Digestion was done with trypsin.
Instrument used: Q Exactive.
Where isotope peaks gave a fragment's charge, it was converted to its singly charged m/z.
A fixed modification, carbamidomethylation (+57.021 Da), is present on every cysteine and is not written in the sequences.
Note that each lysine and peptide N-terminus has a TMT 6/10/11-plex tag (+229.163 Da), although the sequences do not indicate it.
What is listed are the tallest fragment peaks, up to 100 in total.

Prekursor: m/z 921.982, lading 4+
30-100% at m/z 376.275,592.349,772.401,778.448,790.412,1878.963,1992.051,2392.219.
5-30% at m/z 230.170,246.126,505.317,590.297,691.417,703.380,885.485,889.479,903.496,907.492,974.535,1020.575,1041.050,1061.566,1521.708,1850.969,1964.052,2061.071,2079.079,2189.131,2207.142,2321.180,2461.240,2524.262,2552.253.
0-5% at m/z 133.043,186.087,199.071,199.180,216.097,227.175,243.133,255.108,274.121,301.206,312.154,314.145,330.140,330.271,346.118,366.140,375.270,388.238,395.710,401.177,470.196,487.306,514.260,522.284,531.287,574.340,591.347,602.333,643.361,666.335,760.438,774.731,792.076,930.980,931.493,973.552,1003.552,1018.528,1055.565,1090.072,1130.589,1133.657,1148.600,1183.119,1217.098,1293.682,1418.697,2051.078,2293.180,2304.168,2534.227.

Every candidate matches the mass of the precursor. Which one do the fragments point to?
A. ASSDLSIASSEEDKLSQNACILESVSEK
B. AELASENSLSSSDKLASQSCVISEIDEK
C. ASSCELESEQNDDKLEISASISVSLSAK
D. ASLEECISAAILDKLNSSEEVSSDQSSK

Candidate A. b and y ions matched to peaks: 26 for A, 5 for B, 4 for C and 3 for D.

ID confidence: firm
Fragment matches: 592.349 [y3], 1992.051 [b15], 1878.963 [b14], 790.412 [b6], 772.401 [b6-H2O], 778.448 [y5], 2392.219 [b19], 376.275 [y1], 230.170 [intact tag], 903.496 [b7], 590.297 [b4], 974.535 [b8], 2207.142 [b17], 2321.180 [b18], 907.492 [y6], 505.317 [y2], 2552.253 [b20], 691.417 [y4], 885.485 [b7-H2O], 1020.575 [y7], 2524.262 [a20], 703.380 [b5], 2079.079 [b16], 1521.708 [b13], 1964.052 [a15], 2061.071 [b16-H2O], 2189.131 [b17-H2O], 1061.566 [b9], 246.126 [CI-CO internal], 889.479 [y6-H2O], 1850.969 [a14], 1133.657 [y8], 216.097 [SQ internal], 243.133 [LE internal], 401.177 [SQNA internal], 2051.078 [a16], 1293.682 [y9], 274.121 [CI internal], 330.140 [SQN internal], 133.043 [immonium C(cam)], 602.333 [EDK internal], 2534.227 [b20-H2O], 2304.168 [b18-NH3], 388.238 [b2], 2293.180 [a18], 227.175 [IL internal], 314.145 [QNA internal], 930.980 [b14-H2O^2], 487.306 [y2-H2O], 346.118 [NAC internal], 186.087 [NA internal], 760.438 [y5-H2O], 574.340 [y3-H2O], 1003.552 [y7-NH3], 301.206 [b1], 1148.600 [b10], 1130.589 [b10-H2O], 199.180 [IL-CO internal]